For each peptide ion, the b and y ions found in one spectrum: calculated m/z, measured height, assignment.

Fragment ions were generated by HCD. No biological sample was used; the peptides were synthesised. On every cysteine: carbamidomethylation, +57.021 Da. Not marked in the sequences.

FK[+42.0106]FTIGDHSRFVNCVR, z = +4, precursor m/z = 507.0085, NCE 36
175.119 [14] [y1], 318.181 [24] [b2], 392.201 [8] [y9+++], 434.218 [2] [y3], 449.551 [8] [y11+++]
465.250 [8] [b3], 475.753 [2] [y7++], 487.246 [5] [y12+++], 519.269 [23] [y8++], 520.928 [2] [y13+++]
548.261 [10] [y4], 566.297 [3] [b4], 587.799 [87] [y9++], 645.312 [9] [y10++], 647.329 [6] [y5]
673.823 [100] [y11++], 730.365 [67] [y12++], 780.889 [60] [y13++], 794.398 [8] [y6], 854.423 [14] [y14++]

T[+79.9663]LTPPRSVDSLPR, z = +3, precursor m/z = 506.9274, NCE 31
175.119 [9] [y1], 272.172 [10] [y2], 295.105 [4] [b2], 385.256 [4] [y3], 465.262 [4] [y8++]
472.288 [37] [y4], 513.788 [75] [y9++], 562.315 [100] [y10++], 587.315 [22] [y5], 612.838 [41] [y11++]
669.380 [15] [y12++], 686.383 [4] [y6], 773.415 [4] [y7]

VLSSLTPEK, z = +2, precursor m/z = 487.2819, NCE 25
213.160 [33] [b2], 300.192 [3] [b3], 373.208 [12] [y3], 381.206 [1] [y7++], 437.748 [2] [y8++]
474.256 [6] [y4], 587.340 [3] [y5], 674.372 [9] [y6], 761.404 [100] [y7], 874.488 [10] [y8]

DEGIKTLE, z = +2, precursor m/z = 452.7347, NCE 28
148.060 [68] [y1], 245.077 [78] [b2], 261.145 [8] [y2], 302.098 [34] [b3], 362.192 [3] [y3]
415.182 [6] [b4], 490.287 [47] [y4], 543.277 [3] [b5], 603.371 [9] [y5], 644.325 [18] [b6]
660.393 [100] [y6], 757.409 [12] [b7]

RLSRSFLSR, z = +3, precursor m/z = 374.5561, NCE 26
175.119 [10] [y1], 257.166 [5] [b4++], 262.151 [5] [y2], 270.192 [2] [b2], 357.224 [1] [b3]
374.217 [21] [b6++], 375.235 [100] [y3], 426.738 [3] [y7++], 430.759 [3] [b7++], 474.275 [6] [b8++]
483.280 [15] [y8++], 522.303 [4] [y4], 609.336 [5] [y5]

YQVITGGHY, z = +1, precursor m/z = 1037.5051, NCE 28
292.129 [40] [b2], 319.140 [58] [y2], 376.162 [25] [y3], 391.198 [37] [b3], 433.183 [54] [y4]
504.282 [7] [b4], 534.231 [100] [y5], 605.329 [3] [b5], 647.315 [45] [y6], 719.372 [9] [b7]
746.383 [36] [y7], 856.431 [51] [b8], 874.442 [16] [y8]

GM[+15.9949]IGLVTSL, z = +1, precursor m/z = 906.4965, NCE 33
132.102 [2] [y1], 205.064 [68] [b2], 219.134 [12] [y2], 318.148 [30] [b3], 320.182 [14] [y3]
375.170 [100] [b4], 419.250 [3] [y4], 488.254 [51] [b5], 532.334 [1] [y5], 587.322 [13] [b6]
688.370 [4] [b7], 702.440 [2] [y7]